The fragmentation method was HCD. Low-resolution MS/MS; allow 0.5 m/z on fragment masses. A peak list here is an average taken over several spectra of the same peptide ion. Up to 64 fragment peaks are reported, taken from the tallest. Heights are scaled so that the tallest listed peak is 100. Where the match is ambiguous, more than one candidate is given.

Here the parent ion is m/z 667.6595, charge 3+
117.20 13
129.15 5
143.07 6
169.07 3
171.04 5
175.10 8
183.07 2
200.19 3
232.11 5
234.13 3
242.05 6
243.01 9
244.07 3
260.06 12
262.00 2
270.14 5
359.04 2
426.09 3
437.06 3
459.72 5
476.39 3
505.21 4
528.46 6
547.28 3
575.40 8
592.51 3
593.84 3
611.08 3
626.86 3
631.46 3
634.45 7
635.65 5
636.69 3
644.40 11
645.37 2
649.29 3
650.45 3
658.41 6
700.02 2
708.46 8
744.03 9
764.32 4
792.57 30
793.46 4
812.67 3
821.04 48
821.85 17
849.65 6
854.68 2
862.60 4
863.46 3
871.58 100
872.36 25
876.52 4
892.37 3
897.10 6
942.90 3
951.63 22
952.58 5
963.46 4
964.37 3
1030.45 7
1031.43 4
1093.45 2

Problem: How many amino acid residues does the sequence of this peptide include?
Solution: It contains 18 residues.

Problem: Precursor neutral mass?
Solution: With 1.00728 as the proton mass, (m/z − 1.00728) × 3 = 1999.957 Da.

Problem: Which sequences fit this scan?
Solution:
1) VC[Carbamidomethyl]TGPAQTRPLGEEQAMR, near certain

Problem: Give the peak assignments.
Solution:
871.58 y16++
821.04 y15++
792.57 y14++
951.63 y17++
260.06 b2
644.40 y11++
243.01 b2-NH3
744.03 y13++
708.46 y12++
175.10 y1
1030.45 y9
242.05 b2-H2O
232.11 a2
505.21 y4
1031.43 y9 13C
593.84 y10++

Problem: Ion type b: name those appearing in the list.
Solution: b2.

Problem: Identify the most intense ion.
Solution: That peak, m/z 871.58, is y16++: the last 16 residues (TGPAQTRPLGEEQAMR), charge 2+.

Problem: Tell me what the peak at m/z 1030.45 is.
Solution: The ion observed at m/z 1030.45 is y9. It represents the last 9 residues (PLGEEQAMR), charge 1+.

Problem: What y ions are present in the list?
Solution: y1, y4, y9, y10, y11, y12, y13, y14, y15, y16 and y17.